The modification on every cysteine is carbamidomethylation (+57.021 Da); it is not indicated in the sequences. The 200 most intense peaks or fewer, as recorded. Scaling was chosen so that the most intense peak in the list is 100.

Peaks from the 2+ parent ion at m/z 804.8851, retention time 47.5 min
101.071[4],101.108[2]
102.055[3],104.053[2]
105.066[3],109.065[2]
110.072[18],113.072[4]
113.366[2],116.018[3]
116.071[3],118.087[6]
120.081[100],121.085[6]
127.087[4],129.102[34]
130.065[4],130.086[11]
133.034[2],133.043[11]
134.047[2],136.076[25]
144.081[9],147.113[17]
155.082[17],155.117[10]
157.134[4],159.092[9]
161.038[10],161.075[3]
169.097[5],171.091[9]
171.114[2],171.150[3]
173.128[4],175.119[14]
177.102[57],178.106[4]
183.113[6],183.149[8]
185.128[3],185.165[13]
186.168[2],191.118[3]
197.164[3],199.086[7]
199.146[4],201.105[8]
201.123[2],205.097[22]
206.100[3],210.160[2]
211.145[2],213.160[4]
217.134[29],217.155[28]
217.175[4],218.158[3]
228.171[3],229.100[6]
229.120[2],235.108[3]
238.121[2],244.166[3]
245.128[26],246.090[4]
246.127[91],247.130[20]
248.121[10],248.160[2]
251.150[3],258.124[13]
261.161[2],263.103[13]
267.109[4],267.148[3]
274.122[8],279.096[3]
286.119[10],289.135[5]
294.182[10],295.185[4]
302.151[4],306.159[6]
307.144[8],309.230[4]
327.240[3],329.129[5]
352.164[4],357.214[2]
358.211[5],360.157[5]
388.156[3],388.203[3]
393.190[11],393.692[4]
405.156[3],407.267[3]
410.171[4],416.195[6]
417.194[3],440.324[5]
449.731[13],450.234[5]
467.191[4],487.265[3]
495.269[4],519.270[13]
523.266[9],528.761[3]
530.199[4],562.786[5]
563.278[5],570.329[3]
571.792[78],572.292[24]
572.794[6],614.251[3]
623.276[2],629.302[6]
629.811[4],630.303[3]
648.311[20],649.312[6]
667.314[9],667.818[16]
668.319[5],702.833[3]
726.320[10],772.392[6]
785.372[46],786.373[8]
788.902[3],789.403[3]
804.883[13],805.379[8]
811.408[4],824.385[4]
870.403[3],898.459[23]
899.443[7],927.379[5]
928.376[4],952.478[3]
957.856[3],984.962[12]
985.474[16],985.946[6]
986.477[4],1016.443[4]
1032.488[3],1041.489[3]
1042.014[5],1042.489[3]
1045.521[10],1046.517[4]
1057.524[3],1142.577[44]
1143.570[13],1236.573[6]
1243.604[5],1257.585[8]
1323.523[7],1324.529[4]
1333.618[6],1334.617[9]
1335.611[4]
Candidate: GFFDPFLHENVMR
P(correct): 99%
Bonds covered: 10 of 12; Organism: Salmo salar; Observed mass: 1607.756 Da; Residues whose order the peaks leave open: G1-F2, N10-V11
Annotation:
175.119: y1
306.159: y2
519.270: y4
648.311: y5
785.372: y6
393.190: y6 2+
898.459: y7
449.731: y7 2+
1045.521: y8
523.266: y8 2+
1142.577: y9
571.792: y9 2+
629.302: y10 2+
702.833: y11 2+
205.097: b2
352.164: b3
467.191: b4
289.135: y2-NH3
388.203: y3-NH3
562.786: y9-H2O 2+
563.278: y9-NH3 2+
177.102: a2
804.883: p 2+
217.134: int. PF-CO
235.108: int. FD-CO
245.128: int. PF
251.150: int. LH
261.161: int. FL
263.103: int. FD
267.109: int. HE
358.211: int. PFL
360.157: int. FDP
410.171: int. FFD
495.269: int. PFLH
102.055: Imm-E
104.053: Imm-M
110.072: Imm-H
120.081: Imm-F
121.085: Imm-F 13C
178.106: a2 13C
206.100: b2 13C
393.692: y6 2+ 13C
450.234: y7 2+ 13C
572.292: y9 2+ 13C
572.794: y9 2+ 13C2
649.312: y5 13C
786.373: y6 13C
805.379: p 2+ 13C
1046.517: y8 13C

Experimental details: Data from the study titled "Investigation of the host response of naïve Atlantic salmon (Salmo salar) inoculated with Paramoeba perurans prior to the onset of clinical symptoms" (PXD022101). Species of origin: Salmo salar. Cleavage enzyme: trypsin. Fragmentation by HCD; spectra measured on Q Exactive.